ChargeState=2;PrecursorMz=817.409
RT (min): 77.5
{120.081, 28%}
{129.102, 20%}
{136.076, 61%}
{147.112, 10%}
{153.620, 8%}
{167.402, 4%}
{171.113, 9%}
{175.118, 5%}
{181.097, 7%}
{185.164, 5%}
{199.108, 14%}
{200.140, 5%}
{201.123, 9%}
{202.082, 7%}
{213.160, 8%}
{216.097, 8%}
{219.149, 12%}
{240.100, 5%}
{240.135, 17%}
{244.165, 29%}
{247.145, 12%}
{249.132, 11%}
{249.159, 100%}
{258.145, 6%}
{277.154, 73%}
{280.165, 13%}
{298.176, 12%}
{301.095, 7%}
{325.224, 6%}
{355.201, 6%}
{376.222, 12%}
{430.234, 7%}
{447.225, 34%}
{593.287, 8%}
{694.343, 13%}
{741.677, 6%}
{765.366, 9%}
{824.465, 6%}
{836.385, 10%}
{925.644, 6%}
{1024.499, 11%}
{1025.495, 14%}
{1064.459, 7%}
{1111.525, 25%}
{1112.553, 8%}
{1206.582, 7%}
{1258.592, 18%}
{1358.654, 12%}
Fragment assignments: 120.08 is Imm-F, 129.10 is y1-H2O, 136.08 is Imm-Y, 147.11 is y1, 185.16 is internal-IV-CO, 213.16 is internal-IV, 219.15 is internal-VF-CO, 244.17 is y2, 247.15 is internal-VF, 249.16 is a2, 277.15 is b2, 355.20 is y3-H2O, 376.22 is b3, 430.23 is y4, 593.29 is y5, 694.34 is y6, 765.37 is y7, 1024.50 is y10, 1025.50 is y10 iso1, 1111.53 is y11, 1258.59 is y12
Ranked matches:
  YIVFSSTAATYGEPK - 99%
Modified residues: none | Molecular formula: C76H112N16O24 | Theoretical neutral mass: 1632.8035 Da | Cleavages seen: 10 of 14 | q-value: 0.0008 | Stretches of unproven order: Y1-I2, S6-A8, G12-E13

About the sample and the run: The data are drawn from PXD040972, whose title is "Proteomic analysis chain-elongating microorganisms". The sample: organism: Clostridium kluyveri-dominated enrichment culture; material: cell pellet; medium: mineral medium. Protein digestion was performed with trypsin. The instrument was Q Exactive, and the fragmentation method was HCD.